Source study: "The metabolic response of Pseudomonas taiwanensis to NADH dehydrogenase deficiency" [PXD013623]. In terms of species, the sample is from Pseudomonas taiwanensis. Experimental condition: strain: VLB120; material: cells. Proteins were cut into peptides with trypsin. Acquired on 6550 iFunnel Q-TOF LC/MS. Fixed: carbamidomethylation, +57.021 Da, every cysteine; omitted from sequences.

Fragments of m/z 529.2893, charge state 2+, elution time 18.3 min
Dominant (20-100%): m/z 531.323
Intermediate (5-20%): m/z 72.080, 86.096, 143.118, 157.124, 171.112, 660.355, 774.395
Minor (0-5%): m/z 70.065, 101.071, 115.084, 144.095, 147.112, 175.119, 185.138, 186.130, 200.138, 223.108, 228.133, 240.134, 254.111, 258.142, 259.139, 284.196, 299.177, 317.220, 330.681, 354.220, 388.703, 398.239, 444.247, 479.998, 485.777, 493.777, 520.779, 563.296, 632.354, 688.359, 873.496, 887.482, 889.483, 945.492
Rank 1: AVLNPSSLEK
Certainty: probable
Alternatives: none
Modifications: none
Monoisotopic mass: 1056.5815 Da
Share of listed intensity explained: 43%
Bonds covered: 6 of 9
From protein: Carbonic anhydrase (HU747_10805, A0ABR6V6H3)
Position in protein: 127-136
Species: Pseudomonas taiwanensis
Stretches of unproven order: S6-E9
Matched peaks: y_1 (147.112); y_5 (563.296); y_6 (660.355); y_6²⁺ (330.681); y_7 (774.395); y_8 (887.482); y_8²⁺ (444.247); y_9²⁺ (493.777); b_2 (171.112); b_3 (284.196); b_4 (398.239); y_2-H2O (258.142); a_2 (143.118); prec-NH3²⁺ (520.779); internal-LN-CO (200.138); internal-LN (228.133); P immonium (70.065); V immonium (72.080); L/I immonium (86.096)